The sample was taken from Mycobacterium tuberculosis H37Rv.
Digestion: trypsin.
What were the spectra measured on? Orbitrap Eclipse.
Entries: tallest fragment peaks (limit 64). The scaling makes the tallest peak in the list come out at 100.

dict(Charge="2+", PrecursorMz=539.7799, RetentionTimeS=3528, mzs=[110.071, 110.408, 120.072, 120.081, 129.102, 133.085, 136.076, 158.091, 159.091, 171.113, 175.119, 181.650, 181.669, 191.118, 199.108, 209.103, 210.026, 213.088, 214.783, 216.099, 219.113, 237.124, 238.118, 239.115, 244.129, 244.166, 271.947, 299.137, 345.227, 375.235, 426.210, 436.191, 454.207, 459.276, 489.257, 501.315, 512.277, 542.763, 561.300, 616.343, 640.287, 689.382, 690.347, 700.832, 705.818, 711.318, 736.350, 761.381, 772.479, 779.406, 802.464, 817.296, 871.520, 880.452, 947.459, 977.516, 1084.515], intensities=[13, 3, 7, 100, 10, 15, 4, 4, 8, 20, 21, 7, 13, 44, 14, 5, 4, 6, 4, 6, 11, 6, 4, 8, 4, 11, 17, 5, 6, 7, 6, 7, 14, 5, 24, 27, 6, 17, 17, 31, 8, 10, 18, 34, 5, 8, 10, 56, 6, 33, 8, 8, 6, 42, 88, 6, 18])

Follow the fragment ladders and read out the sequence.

The precursor has m/z 539.7799 and charge 2+, which gives a neutral mass of 1077.545 Da.

y series, read from the C-terminus, beginning at water plus a proton (19.018):
y1 175.119: +156.101 = R
y3 345.227: +170.108 = a gap that fits A + V, or G + L/I (order open)
y? 501.315: +156.088 = a gap that fits R, or G + V (order open)
y? 616.343: +115.028 = D
y? 779.406: +163.063 = Y
y? 880.452: +101.046 = T
y? 977.516: +97.064 = P
Subtracting the last y ion from MH+: 101.04 = T

Partial sequence: TPTYD{156.088}{170.108}R.

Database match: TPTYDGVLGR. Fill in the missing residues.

GV weighs 156.090, for the gap of 156.088.
LG weighs 170.106, for the gap of 170.108.
Total: 1077.545 Da calculated, 1077.545 Da from the precursor.

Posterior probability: 99%
Annotation: 880.452 = y8, 779.406 = y7, 616.343 = y6, 501.315 = y5, 489.257 = y9 2+, 175.119 = y1, 171.113 = a2, 199.108 = b2, 345.227 = y3, 977.516 = y9, 136.076 = imm Y, 158.091 = y1-NH3
Likely also present: FASGATHWAEGETVR (3+, m/z 540.26): 219.113 = b2, 375.235 = y3, 561.300 = y5, 690.347 = y6, 761.381 = y7, 947.459 = y8, 1084.515 = y9